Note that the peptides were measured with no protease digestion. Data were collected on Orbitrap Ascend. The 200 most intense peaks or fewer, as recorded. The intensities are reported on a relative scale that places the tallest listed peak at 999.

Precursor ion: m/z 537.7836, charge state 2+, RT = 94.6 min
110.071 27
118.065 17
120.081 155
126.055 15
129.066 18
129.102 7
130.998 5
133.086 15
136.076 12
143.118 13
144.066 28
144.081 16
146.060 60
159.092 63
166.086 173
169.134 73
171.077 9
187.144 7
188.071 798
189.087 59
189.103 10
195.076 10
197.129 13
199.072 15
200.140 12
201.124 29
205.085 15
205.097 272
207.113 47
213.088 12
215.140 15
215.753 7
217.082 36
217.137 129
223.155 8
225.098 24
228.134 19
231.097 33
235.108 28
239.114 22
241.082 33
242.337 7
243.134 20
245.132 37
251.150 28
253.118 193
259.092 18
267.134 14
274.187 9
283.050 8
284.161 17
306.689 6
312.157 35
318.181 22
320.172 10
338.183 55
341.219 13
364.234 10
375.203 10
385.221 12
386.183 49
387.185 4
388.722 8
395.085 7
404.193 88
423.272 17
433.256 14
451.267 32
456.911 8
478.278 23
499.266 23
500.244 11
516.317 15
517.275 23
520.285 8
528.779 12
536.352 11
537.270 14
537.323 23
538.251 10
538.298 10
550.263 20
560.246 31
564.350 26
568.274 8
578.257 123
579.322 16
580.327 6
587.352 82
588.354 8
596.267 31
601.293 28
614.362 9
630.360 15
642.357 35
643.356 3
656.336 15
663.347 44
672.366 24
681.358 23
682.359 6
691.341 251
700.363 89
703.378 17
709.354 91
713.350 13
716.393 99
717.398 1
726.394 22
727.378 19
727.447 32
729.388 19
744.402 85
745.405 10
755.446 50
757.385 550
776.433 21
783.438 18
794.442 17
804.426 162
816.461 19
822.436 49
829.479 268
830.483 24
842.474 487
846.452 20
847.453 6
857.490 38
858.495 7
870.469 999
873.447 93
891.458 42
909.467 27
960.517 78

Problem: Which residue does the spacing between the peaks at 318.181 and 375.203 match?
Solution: The two peaks differ by 57.022; this matches glycine (G), residue mass 57.021.

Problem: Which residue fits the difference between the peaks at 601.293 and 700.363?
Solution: The peaks are 99.070 apart, matching valine (V) with residue mass 99.068.

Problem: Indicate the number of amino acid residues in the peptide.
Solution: It contains 9 residues.

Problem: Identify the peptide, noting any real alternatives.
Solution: DIRDTVGIW
Confidence in the match: 99%

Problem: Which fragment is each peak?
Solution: 159.092 -> imm W, 201.124 -> a2, 205.097 -> y1, 318.181 -> y2, 375.203 -> y3, 385.221 -> b3, 500.244 -> b4, 528.779 -> p-H2O^2+, 601.293 -> b5, 672.366 -> a6, 700.363 -> b6, 729.388 -> a7, 757.385 -> b7, 842.474 -> a8, 846.452 -> y7, 847.453 -> y7 13C, 870.469 -> b8

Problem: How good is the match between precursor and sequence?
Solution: Calculated m/z 537.7826 implies an error of +1.9 ppm.

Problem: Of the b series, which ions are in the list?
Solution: b3, b4, b5, b6, b7 and b8.

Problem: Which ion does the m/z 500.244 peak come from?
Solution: The annotation at m/z 500.244 is b4, which stands for the first 4 residues (DIRD), charge 1+.